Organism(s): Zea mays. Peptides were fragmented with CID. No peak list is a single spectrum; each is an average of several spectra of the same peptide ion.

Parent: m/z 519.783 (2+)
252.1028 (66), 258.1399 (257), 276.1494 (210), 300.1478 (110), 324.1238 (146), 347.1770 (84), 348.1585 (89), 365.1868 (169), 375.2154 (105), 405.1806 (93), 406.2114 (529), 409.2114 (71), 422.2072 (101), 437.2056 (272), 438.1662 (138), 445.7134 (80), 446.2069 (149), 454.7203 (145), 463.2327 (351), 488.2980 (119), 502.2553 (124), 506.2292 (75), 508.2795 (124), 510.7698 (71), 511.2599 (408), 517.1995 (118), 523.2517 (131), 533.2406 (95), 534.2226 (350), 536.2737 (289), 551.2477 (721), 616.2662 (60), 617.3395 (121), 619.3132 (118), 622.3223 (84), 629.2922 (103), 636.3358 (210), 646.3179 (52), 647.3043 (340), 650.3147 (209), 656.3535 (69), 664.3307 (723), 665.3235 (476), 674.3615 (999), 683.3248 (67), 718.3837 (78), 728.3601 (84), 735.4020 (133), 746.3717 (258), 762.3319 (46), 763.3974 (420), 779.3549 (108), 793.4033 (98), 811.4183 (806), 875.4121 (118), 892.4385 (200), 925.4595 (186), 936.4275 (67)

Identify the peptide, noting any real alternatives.
LNHGELVEK
Estimated probability: 99%

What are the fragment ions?
y2 (276.1494), y3 (375.2154), y4 (488.2980), y5 (617.3395), y6 (674.3615), y7 (811.4183), y7++ (406.2114), y8 (925.4595), y8++ (463.2327), b3 (365.1868), b4 (422.2072), b5 (551.2477), b6 (664.3307), b7 (763.3974), b8 (892.4385), y2-H2O (258.1399), y6-H2O (656.3535), y7-H2O (793.4033), y8-NH3++ (454.7203), b3-H2O (347.1770), b3-NH3 (348.1585), b4-NH3 (405.1806), b5-H2O (533.2406), b5-NH3 (534.2226), b6-H2O (646.3179), b6-NH3 (647.3043), b7-NH3 (746.3717), b8-NH3 (875.4121), a5 (523.2517), a6 (636.3358), a7 (735.4020), precursor-H2O++ (510.7698), precursor-NH3++ (511.2599), internal-NH (252.1028), internal-GEL (300.1478), internal-HGE (324.1238), internal-HGEL (437.2056), internal-NHGE (438.1662), b6 M+1 (665.3235)

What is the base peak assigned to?
m/z 674.3615 represents y6, namely the last 6 residues (GELVEK), charge 1+.

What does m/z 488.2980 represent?
m/z 488.2980, ion y4, the last 4 residues (LVEK), charge 1+.